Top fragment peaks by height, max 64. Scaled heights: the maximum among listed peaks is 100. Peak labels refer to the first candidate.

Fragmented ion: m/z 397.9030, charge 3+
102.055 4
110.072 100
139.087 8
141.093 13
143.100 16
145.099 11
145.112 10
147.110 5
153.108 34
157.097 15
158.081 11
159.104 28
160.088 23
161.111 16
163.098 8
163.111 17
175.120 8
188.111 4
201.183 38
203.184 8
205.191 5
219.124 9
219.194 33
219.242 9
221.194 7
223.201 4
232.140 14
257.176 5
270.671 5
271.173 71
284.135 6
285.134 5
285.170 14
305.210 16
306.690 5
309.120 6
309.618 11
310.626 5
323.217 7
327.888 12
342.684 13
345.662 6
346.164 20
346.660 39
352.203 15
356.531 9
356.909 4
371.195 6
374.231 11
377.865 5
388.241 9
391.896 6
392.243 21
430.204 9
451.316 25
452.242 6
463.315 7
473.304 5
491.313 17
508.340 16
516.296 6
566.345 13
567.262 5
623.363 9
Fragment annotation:
mz,ion
102.055,a1
371.195,b3
391.896,precursor-H2O^3+
451.316,y1
452.242,b4-H2O
491.313,y2-NH3
508.340,y2
623.363,y3
Likeliest peptide: ELQVVDGK[+304.2054] (0.45); something else (0.55)
Observed mass: 1190.687 Da

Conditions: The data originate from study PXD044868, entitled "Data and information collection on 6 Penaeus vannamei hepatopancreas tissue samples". The sample originates from Penaeus vannamei. The sample: material: hepatopancreas; treatment: white spot syndrome virus infection; time: 12 h post infection. The protease used was trypsin. Note that the instrument was Q Exactive HF.